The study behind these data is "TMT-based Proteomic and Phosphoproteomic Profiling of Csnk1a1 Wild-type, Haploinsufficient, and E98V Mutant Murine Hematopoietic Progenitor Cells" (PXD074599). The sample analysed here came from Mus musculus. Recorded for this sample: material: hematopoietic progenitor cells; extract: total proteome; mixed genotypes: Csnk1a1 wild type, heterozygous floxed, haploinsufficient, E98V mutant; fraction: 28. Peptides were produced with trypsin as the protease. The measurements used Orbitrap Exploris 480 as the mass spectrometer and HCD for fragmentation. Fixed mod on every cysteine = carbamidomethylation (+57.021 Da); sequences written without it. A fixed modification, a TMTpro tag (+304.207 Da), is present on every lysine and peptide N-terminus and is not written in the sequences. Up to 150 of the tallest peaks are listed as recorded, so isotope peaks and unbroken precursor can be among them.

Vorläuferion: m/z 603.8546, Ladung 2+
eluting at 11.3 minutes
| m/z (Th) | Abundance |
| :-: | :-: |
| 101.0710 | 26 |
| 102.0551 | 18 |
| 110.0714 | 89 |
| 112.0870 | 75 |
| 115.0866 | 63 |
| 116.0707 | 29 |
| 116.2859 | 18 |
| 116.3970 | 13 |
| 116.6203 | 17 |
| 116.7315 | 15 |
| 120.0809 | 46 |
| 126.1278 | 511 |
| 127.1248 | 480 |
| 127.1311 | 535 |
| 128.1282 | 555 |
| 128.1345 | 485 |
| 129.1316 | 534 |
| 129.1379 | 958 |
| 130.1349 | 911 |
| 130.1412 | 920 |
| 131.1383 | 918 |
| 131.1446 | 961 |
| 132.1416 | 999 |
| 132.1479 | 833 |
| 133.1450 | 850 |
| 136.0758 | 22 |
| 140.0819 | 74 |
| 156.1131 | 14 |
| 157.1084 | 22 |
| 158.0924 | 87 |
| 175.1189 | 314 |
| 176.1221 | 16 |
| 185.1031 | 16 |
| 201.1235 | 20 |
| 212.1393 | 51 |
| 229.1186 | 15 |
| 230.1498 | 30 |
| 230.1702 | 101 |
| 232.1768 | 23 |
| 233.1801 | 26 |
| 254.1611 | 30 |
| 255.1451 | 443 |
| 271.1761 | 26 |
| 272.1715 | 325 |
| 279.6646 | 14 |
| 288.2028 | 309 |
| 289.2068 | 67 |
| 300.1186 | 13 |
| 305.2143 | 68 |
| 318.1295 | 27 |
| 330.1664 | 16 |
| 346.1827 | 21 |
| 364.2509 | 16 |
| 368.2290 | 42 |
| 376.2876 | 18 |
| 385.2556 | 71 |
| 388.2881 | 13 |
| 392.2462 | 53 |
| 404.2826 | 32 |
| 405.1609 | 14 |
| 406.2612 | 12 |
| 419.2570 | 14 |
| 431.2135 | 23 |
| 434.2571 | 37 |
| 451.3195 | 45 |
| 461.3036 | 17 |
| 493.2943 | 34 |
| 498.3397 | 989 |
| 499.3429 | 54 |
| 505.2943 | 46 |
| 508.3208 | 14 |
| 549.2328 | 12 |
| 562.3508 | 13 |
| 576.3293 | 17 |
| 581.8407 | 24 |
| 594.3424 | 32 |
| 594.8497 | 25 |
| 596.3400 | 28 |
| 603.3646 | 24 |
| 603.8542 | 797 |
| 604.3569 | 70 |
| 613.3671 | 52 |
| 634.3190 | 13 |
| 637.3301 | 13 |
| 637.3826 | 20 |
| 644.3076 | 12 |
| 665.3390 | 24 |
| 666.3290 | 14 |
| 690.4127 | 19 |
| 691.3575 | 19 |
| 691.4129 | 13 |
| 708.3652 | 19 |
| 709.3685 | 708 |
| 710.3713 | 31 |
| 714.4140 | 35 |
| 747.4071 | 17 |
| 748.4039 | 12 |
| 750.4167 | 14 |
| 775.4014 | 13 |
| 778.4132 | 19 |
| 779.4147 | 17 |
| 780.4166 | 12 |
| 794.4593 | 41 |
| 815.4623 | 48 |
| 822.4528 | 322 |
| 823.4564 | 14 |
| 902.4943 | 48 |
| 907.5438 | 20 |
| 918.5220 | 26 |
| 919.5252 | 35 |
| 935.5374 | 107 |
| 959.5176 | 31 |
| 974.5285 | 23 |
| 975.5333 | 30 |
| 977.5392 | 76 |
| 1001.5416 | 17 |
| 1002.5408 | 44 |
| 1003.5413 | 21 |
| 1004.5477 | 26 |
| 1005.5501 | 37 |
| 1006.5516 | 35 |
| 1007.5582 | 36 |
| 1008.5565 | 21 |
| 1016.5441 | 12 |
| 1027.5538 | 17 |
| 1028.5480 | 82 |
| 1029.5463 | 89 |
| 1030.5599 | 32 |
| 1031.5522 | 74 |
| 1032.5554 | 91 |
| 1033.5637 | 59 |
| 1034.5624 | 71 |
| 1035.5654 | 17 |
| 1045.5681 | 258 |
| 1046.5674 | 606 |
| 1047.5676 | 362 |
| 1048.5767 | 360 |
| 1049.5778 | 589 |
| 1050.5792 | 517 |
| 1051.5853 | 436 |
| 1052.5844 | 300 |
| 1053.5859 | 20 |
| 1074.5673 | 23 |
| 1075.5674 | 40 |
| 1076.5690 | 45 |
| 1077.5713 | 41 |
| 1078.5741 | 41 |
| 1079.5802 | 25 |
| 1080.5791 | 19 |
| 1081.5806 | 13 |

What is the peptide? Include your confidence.
STTDLLPR
Conf.: very high, 99%

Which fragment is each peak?
- imm R-NH3, 112.09
- tag reporter, 126.13
- tag reporter, 127.12
- tag reporter, 127.13
- tag reporter, 128.13
- tag reporter, 128.13
- tag reporter, 129.13
- tag reporter, 129.14
- tag reporter, 130.13
- tag reporter, 130.14
- tag reporter, 131.14
- tag reporter, 131.14
- tag reporter, 132.14
- tag reporter, 132.15
- tag reporter, 133.15
- y1-H2O, 157.11
- y1-NH3, 158.09
- y1, 175.12
- y1 iso1, 176.12
- internal DL-CO, 201.12
- internal DL, 229.12
- y2-H2O, 254.16
- y2-NH3, 255.15
- y2, 272.17
- internal TTD-H2O, 300.12
- intact tag, 305.21
- internal TTD, 318.13
- internal TDL, 330.17
- a1, 364.25
- y3-NH3, 368.23
- y3, 385.26
- b1, 392.25
- internal TTDL, 431.21
- b2, 493.29
- y4, 498.34
- y4 iso1, 499.34
- b3-H2O, 576.33
- b3, 594.34
- y5-NH3, 596.34
- precursor^2, 603.85
- precursor^2 iso1, 604.36
- y5, 613.37
- b4-H2O, 691.36
- b4, 709.37
- b4 iso1, 710.37
- y6, 714.41
- a5, 794.46
- y7, 815.46
- b5, 822.45
- b5 iso1, 823.46
- a6, 907.54
- b6, 935.54

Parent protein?
Serine/threonine-protein kinase D2 (Prkd2, Q8BZ03), residues 225 to 232.

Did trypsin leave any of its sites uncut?
Zero.